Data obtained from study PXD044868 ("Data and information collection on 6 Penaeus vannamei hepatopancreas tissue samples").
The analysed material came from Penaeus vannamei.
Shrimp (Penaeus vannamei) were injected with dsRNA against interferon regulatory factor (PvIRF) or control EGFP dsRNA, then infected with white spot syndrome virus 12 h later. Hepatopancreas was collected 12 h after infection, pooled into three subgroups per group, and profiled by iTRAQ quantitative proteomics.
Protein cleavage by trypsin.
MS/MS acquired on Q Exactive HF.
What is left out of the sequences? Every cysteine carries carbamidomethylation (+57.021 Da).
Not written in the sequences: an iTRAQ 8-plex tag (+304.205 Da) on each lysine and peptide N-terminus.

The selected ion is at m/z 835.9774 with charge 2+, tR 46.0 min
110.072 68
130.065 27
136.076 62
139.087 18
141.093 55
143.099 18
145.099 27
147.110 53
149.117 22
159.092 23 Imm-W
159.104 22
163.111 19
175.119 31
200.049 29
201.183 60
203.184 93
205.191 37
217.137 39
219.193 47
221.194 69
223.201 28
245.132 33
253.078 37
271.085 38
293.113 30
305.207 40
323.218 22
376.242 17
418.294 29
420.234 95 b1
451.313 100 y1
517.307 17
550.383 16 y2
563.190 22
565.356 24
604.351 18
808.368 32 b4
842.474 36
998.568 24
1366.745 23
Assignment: DWSDLSLVK
Chance of being right: 70%
Next best: ASQEGMGRVK 5%; something else 25%